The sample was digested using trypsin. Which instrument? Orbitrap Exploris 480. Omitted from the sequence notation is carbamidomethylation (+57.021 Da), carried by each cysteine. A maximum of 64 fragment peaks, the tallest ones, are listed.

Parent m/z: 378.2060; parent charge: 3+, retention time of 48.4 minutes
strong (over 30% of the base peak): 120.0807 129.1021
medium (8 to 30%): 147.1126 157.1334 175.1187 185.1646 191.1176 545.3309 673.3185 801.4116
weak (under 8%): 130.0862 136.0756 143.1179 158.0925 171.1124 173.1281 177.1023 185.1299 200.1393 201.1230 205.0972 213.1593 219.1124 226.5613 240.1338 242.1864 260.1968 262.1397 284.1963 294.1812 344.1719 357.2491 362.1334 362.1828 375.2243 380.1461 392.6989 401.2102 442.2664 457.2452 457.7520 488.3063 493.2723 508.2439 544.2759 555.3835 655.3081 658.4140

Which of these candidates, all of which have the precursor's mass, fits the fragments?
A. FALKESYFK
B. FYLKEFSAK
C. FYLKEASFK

Answer A: FALKESYFK. How many b and y ions match? 10 for A, 2 for B and 3 for C.

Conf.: confident, 99%
Fragment ions: 147.1126 y1 | 294.1812 y2 | 457.2452 y3 | 544.2759 y4 | 673.3185 y5 | 801.4116 y6 | 401.2102 y6²⁺ | 457.7520 y7²⁺ | 493.2723 y8²⁺ | 219.1124 b2 | 129.1021 y1-H2O | 130.0862 y1-NH3 | 655.3081 y5-H2O | 392.6989 y6-NH3²⁺ | 191.1176 a2 | 157.1334 int(AL-CO) | 185.1299 int(AL) | 242.1864 int(LK) | 362.1334 int(ESY-H2O) | 380.1461 int(ESY) | 442.2664 int(ALKE) | 120.0807 Imm-F | 136.0756 Imm-Y